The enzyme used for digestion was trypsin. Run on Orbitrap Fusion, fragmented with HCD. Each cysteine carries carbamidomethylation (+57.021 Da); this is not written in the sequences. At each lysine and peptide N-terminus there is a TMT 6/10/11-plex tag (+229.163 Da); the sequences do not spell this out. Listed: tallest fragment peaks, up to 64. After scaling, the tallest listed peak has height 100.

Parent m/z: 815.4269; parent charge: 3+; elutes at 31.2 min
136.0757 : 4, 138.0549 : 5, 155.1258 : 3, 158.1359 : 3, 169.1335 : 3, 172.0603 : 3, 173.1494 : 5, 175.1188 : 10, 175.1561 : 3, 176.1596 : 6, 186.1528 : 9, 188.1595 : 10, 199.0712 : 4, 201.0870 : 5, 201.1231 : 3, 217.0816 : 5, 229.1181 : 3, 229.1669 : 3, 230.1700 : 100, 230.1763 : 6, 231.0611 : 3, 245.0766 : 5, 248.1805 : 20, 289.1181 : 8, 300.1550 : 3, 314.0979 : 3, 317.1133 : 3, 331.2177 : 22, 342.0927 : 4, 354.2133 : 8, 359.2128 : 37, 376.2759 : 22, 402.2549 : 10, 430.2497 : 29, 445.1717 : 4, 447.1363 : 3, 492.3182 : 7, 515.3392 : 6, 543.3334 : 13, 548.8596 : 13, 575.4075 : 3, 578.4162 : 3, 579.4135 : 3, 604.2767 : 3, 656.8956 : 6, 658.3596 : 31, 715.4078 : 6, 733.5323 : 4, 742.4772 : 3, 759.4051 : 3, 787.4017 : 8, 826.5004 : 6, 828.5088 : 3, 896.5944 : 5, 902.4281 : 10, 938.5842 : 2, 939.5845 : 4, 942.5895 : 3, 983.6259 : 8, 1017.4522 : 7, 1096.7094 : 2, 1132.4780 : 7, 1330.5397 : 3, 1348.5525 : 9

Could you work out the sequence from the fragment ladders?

A precursor at m/z 815.4269 with charge 3+ means a neutral mass of 2443.259 Da.

y-ion series, C-terminus onward, starting at 19.018 (water plus a proton):
y1 376.2759: +357.2581 = K(+229.16)
y2 733.5323: +357.2564 = K(+229.16)
y3 896.5944: +163.0621 = Y
y4 983.6259: +87.0315 = S
y5 1096.7094: +113.0835 = L/I
End of the y ladder to MH+: 1347.56 = an open gap

b fragments, read from the N-terminus, starting with one proton (1.007):
b1 359.2128: +358.2055 = E with the terminal +229.16
b2 430.2497: +71.0369 = A
b3 543.3334: +113.0837 = L/I
b4 658.3596: +115.0262 = D
b5 787.4017: +129.0421 = E
b6 902.4281: +115.0264 = D
b7 1017.4522: +115.0241 = D
b8 1132.4780: +115.0258 = D
b10 1348.5525: +216.0745 = a gap (could be D + T, or E + S, in either order)

These singly charged ions give only part of the sequence: EALDEDDD[gap 216.0745]LSYKK. Each L may be isoleucine.

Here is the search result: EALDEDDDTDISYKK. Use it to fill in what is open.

TD weighs 216.075, for the gap of 216.0745.
The peptide's calculated mass is 2443.257 Da.

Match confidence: secure
What each peak is: {"y1 +K": 376.2759, "y2 +K": 733.5323, "y3 +Y": 896.5944, "y4 +S": 983.6259, "y4²⁺": 492.3182, "y5 +I": 1096.7094, "y5²⁺": 548.8596, "y7²⁺ +TD": 656.8956, "b1 +E": 359.2128, "b2 +A": 430.2497, "b3 +L": 543.3334, "b4 +D": 658.3596, "b5 +E": 787.4017, "b6 +D": 902.4281, "b7 +D": 1017.4522, "b8 +D": 1132.4780, "b10 +TD": 1348.5525, "b10-H2O": 1330.5397, "a1": 331.2177, "a2": 402.2549, "a3": 515.3392, "a5": 759.4051, "int. DT-H2O": 199.0712, "int. IS": 201.1231, "int. DT": 217.0816, "int. LD": 229.1181, "int. DD": 231.0611, "int. DE": 245.0766, "int. ALD": 300.1550, "int. DDDT": 447.1363, "imm. Y": 136.0757, "tag ion": 230.1700}